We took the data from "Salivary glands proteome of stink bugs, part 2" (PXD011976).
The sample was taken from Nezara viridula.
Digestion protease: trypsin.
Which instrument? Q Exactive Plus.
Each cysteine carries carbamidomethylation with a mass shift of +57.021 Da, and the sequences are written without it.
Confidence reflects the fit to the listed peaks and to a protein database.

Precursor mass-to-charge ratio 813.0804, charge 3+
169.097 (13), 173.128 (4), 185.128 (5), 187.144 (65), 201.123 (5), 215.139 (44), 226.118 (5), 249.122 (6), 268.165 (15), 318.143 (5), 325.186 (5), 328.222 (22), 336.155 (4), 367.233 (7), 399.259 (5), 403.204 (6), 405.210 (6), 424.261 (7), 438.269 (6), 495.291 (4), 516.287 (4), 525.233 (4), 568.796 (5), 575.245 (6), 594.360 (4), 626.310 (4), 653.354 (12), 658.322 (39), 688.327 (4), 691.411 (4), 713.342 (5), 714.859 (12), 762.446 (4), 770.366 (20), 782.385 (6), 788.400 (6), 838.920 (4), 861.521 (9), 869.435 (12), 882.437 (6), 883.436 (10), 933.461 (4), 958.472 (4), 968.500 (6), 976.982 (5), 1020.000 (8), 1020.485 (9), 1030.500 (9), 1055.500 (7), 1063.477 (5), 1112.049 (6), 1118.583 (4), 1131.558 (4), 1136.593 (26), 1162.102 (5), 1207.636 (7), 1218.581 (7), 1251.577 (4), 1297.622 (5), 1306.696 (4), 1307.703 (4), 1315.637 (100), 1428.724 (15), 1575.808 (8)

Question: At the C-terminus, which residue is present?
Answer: Arginine (R).

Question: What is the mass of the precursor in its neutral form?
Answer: Evaluating 3 × (m/z − 1.00728) gives 2436.219 Da.

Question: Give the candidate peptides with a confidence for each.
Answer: {"TILASSTSTFLPSTFTEHINNR": 0.99}

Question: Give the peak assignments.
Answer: 185.128 int. LA, 187.144 a2+, 215.139 b2+, 249.122 int. TF, 318.143 int. STF-H2O, 328.222 b3+, 336.155 int. STF, 399.259 b4+, 403.204 y3+, 516.287 y4+, 653.354 y5+, 658.322 y11++, 714.859 y12++, 782.385 y6+, 788.400 y13++, 838.920 y14++, 882.437 y15++, 883.436 y7+, 1020.000 y18++, 1030.500 y8+, 1055.500 y19++, 1112.049 y20++, 1131.558 y9+, 1218.581 y10+, 1297.622 y11-H2O+, 1306.696 b13+, 1307.703 b13+ isotope, 1315.637 y11+, 1428.724 y12+, 1575.808 y13+

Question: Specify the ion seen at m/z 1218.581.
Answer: m/z 1218.581 is y10+: the last 10 residues (STFTEHINNR), charge 1+.

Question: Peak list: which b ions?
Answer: b2, b3, b4 and b13.

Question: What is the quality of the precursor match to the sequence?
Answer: By calculation the m/z is 813.0834, which means an error of -3.7 ppm.

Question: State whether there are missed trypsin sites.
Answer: Missed sites: 0.